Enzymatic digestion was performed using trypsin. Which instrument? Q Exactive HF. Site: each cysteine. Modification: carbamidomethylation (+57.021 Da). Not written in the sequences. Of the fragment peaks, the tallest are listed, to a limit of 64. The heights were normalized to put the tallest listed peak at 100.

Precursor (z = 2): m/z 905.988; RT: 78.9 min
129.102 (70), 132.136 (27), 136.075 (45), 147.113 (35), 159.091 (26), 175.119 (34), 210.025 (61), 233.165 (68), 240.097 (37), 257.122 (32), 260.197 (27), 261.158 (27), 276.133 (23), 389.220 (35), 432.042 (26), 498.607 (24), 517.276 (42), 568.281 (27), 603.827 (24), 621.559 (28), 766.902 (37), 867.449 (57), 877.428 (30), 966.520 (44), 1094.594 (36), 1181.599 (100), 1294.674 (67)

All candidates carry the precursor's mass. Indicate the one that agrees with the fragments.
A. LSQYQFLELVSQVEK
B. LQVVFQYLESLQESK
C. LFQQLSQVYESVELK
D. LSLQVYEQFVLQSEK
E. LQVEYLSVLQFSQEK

C, namely LFQQLSQVYESVELK. Per candidate, the matched b and y ions number 1 for A, 1 for B, 10 for C, 1 for D and 1 for E.

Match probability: 90%
Annotation:
1181.60	y(10)
129.10	y(1)-H2O
233.17	a(2)
1294.67	y(11)
867.45	y(7)
136.08	imm(Y)
966.52	y(8)
517.28	b(4)
766.90	y(13)-H2O²⁺
1094.59	y(9)
389.22	b(3)
147.11	y(1)
260.20	y(2)
261.16	b(2)
276.13	internal-FQ